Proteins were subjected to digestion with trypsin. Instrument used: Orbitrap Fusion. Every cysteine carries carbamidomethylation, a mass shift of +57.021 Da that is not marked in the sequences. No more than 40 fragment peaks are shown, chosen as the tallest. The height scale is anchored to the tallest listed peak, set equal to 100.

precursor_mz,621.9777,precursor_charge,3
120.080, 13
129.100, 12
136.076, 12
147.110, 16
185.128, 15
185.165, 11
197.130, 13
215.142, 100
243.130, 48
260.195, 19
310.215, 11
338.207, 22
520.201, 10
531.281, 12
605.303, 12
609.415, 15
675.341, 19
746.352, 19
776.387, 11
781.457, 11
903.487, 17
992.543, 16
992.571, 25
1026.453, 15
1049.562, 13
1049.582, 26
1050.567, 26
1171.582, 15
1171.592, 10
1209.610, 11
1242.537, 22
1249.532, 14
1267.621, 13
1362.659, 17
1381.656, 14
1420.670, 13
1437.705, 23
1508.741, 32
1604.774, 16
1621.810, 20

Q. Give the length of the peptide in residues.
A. The peptide is 18 residues long.

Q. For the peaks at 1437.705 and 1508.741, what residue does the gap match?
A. The peaks are 71.036 apart, matching alanine (A) with residue mass 71.037.

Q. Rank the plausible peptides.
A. EIIAGNGCGPNGDHVLLK
Confidence: 99%

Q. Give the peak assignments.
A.
| m/z | ion |
|---|---|
| 147.110 | y1 |
| 260.195 | y2 |
| 609.415 | y5 |
| 781.457 | y7 |
| 992.543 | y9 |
| 1049.582 | y10 |
| 1209.610 | y11 |
| 605.303 | y11++ |
| 1437.705 | y14 |
| 1508.741 | y15 |
| 1621.810 | y16 |
| 243.130 | b2 |
| 1604.774 | b16 |
| 1362.659 | y13-H2O |
| 1420.670 | y14-NH3 |
| 746.352 | y15-NH3++ |
| 338.207 | b3-H2O |
| 215.142 | a2 |
| 185.128 | internal-IA |

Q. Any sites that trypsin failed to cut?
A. None present.

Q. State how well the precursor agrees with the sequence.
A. The error is -10.5 ppm relative to the theoretical m/z of 621.9842.

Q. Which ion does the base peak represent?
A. The peak at m/z 215.142 is a2: the first 2 residues (EI), charge 1+, minus CO.